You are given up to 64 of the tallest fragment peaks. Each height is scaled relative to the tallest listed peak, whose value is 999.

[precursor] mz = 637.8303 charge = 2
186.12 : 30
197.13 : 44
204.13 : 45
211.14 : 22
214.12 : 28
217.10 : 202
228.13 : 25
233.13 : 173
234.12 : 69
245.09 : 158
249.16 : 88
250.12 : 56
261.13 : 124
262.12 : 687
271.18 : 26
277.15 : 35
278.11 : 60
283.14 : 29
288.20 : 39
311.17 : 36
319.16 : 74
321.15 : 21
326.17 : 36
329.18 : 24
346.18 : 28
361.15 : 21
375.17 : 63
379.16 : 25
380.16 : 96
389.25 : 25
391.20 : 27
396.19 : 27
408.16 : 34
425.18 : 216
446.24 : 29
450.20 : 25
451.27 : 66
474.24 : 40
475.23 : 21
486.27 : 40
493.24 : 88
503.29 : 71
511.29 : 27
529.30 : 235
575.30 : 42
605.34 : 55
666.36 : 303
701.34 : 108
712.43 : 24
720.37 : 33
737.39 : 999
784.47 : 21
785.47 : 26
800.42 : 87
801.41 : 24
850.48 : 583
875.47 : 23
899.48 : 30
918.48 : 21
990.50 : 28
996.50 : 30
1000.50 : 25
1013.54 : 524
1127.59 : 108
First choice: FNYIAYNTIR (99%)
Modified residues: none; Elemental formula: C60H87N15O16; Precursor error: +0.4 ppm; Explained intensity: 67%; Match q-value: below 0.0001; Protein match: Alpha-amylase family protein (CT0977, Q8KDR8); Position in protein: 278-287
Marked peaks:
737.39 → y6
262.12 → b2
850.48 → y7
1013.54 → y8
666.36 → y5
425.18 → b3
245.09 → b2-NH3
1127.59 → y9
249.16 → int(YI-CO)
503.29 → y4
234.12 → a2
278.11 → int(NY)
250.12 → int(NY-CO)
486.27 → y4-NH3
288.20 → y2
311.17 → int(NTI-H2O)
277.15 → int(YI)
408.16 → b3-NH3
720.37 → y6-NH3
391.20 → int(NYI)
271.18 → y2-NH3
379.16 → int(YNT)
389.25 → y3
450.20 → int(AYNT)
329.18 → int(NTI)
361.15 → int(YNT-H2O)
Probably mixed in: M(+15.99)LNVVGDPIDGK (2+), giving y2 204.13, b2 261.13, y3 319.16, b3 375.17, b4 474.24, y5 529.30, y7 701.34, y8 800.42

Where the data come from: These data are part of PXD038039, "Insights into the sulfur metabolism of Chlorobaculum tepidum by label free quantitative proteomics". Sample from Chlorobaculum tepidum TLS. Sample details: material: whole cell lysate; time: 40 hours post incubation. The proteins underwent trypsin digestion. Precursor fragmentation: HCD.